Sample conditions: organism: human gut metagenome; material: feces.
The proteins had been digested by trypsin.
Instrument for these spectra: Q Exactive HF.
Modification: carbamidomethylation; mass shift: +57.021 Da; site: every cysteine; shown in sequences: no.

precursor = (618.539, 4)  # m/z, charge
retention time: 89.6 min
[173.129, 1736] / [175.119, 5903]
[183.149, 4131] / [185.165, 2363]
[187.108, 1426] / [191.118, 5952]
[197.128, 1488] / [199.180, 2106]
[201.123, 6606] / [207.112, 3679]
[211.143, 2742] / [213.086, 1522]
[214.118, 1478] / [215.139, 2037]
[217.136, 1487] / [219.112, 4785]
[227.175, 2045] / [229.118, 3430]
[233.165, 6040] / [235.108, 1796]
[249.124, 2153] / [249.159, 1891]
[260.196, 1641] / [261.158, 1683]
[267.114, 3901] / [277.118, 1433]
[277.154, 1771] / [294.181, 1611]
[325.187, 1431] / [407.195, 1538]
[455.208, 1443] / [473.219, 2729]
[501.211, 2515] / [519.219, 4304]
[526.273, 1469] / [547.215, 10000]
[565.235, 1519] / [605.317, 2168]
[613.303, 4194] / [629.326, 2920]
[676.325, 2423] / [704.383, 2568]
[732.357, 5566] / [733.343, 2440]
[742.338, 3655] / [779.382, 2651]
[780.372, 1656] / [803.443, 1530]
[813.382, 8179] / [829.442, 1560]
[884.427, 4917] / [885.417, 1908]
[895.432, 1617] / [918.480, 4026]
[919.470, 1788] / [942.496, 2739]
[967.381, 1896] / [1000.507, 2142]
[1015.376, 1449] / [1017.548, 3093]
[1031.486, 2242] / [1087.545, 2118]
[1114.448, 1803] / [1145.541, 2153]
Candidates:
#1 LFEEEHPDMVVNFAAESHVDR (confidence 90%)
Calculated monoisotopic mass: 2470.1223 Da; Share of listed intensity explained: 23%; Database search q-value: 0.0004; Observed mass: 2470.127 Da; Order taken from the database: L1-F2, E3-V11, H18-D20
Ions assigned: y7 at 813.382 | a2 at 233.165 | y1 at 175.119 | y8 at 884.427 | y5 at 613.303 | y6 at 742.338 | y9 at 1031.486 | y10 at 1145.541 | b2 at 261.158 | y7++ at 407.195 | y4 at 526.273